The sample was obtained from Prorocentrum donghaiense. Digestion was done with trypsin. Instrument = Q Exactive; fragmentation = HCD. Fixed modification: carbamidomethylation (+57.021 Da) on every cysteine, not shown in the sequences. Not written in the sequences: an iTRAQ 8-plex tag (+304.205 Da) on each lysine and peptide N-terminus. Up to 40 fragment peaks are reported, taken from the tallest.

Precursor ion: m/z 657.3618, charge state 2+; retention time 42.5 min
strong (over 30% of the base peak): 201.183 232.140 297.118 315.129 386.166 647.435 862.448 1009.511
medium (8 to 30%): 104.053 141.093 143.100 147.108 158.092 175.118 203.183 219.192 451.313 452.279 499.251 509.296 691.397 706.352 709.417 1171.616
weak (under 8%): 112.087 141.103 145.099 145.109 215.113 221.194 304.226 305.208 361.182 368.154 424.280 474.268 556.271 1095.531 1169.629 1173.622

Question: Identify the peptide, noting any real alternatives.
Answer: FGVTMIEGR
Confidence in the match: 99%

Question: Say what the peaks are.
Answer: 104.053 -> imm(M) | 112.087 -> imm(R-NH3) | 158.092 -> y1-NH3+ | 175.118 -> y1+ | 215.113 -> y2-NH3+ | 232.140 -> y2+ | 361.182 -> y3+ | 424.280 -> a1+ | 452.279 -> b1+ | 474.268 -> y4+ | 509.296 -> b2+ | 691.397 -> b4-H2O+ | 706.352 -> y6+ | 709.417 -> b4+ | 862.448 -> y8+

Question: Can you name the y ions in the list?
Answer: y1, y2, y3, y4, y6 and y8.

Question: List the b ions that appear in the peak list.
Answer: b1, b2 and b4.